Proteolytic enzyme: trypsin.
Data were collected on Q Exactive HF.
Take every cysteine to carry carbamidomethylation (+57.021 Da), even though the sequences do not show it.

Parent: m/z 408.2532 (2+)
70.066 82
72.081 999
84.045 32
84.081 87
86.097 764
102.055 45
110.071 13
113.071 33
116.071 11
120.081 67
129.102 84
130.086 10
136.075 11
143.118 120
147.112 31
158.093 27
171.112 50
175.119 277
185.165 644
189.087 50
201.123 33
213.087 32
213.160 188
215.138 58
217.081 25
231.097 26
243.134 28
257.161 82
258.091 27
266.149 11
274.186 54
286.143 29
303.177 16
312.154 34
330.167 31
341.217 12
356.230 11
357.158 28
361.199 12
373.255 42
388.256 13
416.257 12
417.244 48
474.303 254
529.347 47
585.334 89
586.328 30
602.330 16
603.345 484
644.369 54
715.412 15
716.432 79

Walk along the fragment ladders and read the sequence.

With a charge of 2+, the precursor at m/z 408.2532 amounts to 814.492 Da as a neutral molecule.

y series, read from the C-terminus, starting from water plus a proton (19.018):
y1 175.119: +156.101 = R
y2 274.186: +99.067 = V
y3 373.255: +99.069 = V
y4 474.303: +101.048 = T
y5 603.345: +129.042 = E
y6 716.432: +113.087 = L/I
Last y ion to MH+: 99.07 = V

The peptide comes out as VLETVVR, calculated mass 814.491 Da. The mass differences alone cannot distinguish L from I.

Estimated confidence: firm
Labelled peaks: 175.119 = y1+; 274.186 = y2+; 373.255 = y3+; 474.303 = y4+; 603.345 = y5+; 716.432 = y6+; 213.160 = b2+; 158.093 = y1-NH3+; 257.161 = y2-NH3+; 356.230 = y3-NH3+; 585.334 = y5-H2O+; 185.165 = a2+; 201.123 = int TV; 213.087 = int ET-H2O; 215.138 = int LE-CO; 231.097 = int ET; 243.134 = int LE; 312.154 = int ETV-H2O; 330.167 = int ETV; 72.081 = immonium V; 84.045 = immonium E-H2O; 86.097 = immonium L/I; 102.055 = immonium E